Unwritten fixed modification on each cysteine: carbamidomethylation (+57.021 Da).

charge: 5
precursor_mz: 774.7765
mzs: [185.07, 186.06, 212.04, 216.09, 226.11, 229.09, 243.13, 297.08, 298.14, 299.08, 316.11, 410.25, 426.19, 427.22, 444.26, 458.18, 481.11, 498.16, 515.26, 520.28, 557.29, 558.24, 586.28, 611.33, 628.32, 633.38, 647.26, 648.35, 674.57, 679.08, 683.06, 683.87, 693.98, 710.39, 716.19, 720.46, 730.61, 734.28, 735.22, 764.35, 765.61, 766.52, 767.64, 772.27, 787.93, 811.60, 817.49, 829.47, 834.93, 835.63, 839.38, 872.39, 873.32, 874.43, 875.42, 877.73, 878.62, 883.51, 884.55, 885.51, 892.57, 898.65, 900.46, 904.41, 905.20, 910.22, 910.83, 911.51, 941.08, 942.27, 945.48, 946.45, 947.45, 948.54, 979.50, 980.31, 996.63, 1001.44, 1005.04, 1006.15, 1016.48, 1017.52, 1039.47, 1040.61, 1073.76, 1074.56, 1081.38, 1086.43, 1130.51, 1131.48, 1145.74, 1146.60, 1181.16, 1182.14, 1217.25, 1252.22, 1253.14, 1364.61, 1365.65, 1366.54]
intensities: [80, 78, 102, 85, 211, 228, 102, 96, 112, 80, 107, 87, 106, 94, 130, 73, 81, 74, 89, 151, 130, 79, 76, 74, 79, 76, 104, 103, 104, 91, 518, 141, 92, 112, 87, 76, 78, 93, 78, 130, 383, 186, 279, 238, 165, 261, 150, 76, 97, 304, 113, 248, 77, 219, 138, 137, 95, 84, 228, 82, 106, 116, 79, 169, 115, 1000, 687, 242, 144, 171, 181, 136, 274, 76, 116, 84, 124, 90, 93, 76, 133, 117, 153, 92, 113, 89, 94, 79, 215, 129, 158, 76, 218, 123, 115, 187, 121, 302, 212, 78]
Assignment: NNSQIASGQNQPQAAAGSHQLSMGQPHNAAGPSPHTLR[Label:13C(6)15N(4)]
Estimated probability: 99%
Formula: C152[13C]6H251N53[15N]4O55S; Explained intensity: 39%; Cleavages seen: 24 of 37; From protein: Rho GTPase-activating protein 17 (ARHGAP17, Q68EM7); Observed mass: 3868.846 Da; Order taken from the database: S7-G8, N10-Q11, P12-Q13, G17-S18, S22-Q25, P26-H27, P34-T36
Marked peaks: 185.07 y1, 212.04 b2-NH3, 229.09 b2, 298.14 y2, 316.11 b3, 444.26 b4, 557.29 b5, 628.32 b6, 633.38 y5, 683.06 y13^2+, 720.46 y6, 772.27 b8, 817.49 y7, 874.43 y8, 875.42 y8 isotope, 884.55 y17^2+, 900.46 b9, 910.22 y27^3+, 941.08 y18^2+, 945.48 y9, 946.45 y9 isotope, 1005.04 y19^2+, 1016.48 y10, 1073.76 y20^2+, 1086.43 b22-H2O^2+, 1130.51 y11, 1131.48 y11 isotope, 1145.74 y22^2+, 1252.22 y25^2+, 1364.61 y13, 1365.65 y13 isotope

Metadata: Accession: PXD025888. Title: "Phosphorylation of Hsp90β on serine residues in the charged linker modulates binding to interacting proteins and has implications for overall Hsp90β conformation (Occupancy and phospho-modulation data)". The sample derives from Homo sapiens. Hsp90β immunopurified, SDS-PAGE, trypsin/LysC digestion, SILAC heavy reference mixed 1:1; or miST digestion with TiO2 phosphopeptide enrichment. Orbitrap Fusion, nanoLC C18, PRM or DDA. The peptides were measured on Orbitrap Fusion. Fragment m/z values are accurate only to about 0.5.